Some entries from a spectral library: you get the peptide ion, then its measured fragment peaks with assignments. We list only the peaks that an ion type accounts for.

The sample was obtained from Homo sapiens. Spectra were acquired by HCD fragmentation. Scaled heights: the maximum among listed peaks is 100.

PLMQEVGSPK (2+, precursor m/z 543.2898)
129.1031,10.44 "y1-H2O"
147.1134,7.48 "y1"
183.1503,100.00 "a2"
211.1453,44.58 "b2"
226.1563,12.61 "y2-H2O"
244.1669,34.62 "y2"
260.1088,7.44 "internal MQ"
331.1980,8.35 "y3"
342.1872,5.17 "b3"
357.1784,3.87 "internal QEV"
370.2104,12.35 "y4-H2O"
388.2209,10.95 "y4"
389.1501,6.65 "internal MQE"
469.2810,5.01 "y5-H2O"
487.2889,15.01 "y5"
598.3209,6.54 "y6-H2O"
599.2883,4.25 "b5"
616.3337,13.44 "y6"
726.3840,7.78 "y7-H2O"
727.3698,14.47 "y7-NH3"
744.3934,14.47 "y7"
857.4221,13.40 "y8-H2O"
875.4344,59.13 "y8"
970.5070,5.43 "y9-H2O"
988.5178,22.44 "y9"
Probability: 0.99

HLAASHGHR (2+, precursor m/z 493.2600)
110.0718,40.04 "Imm-H"
175.1192,14.09 "y1"
195.0875,1.94 "internal HG"
223.1556,50.88 "a2"
251.1504,50.88 "b2"
304.1772,15.00 "b3-H2O"
312.1778,1.71 "y2"
322.1890,3.29 "b3"
368.1854,2.06 "y7++"
369.1996,5.76 "y3"
424.7277,3.58 "y8++"
484.2555,3.93 "precursor-H2O++"
506.2624,4.76 "y4"
593.2917,7.97 "y5"
664.3276,18.23 "y6"
674.3357,1.77 "b7"
717.3545,5.00 "y7-H2O"
718.3420,6.60 "y7-NH3"
735.3650,100.00 "y7"
848.4492,25.32 "y8"
Probability: 0.90

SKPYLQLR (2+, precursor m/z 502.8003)
136.0761,2.65 "Imm-Y"
175.1198,8.32 "y1"
198.1244,5.82 "b2-H2O"
199.1086,1.46 "b2-NH3"
216.1353,8.44 "b2"
233.1297,15.38 "internal PY-CO"
242.1501,2.02 "internal LQ"
261.1252,9.27 "internal PY"
288.2034,2.76 "y2"
374.2099,3.92 "internal PYL"
395.2368,11.11 "y6++"
416.2641,4.40 "y3"
529.3486,21.52 "y4"
692.4125,24.44 "y5"
772.4387,6.43 "y6-NH3"
789.4657,100.00 "y6"
Probability: 0.99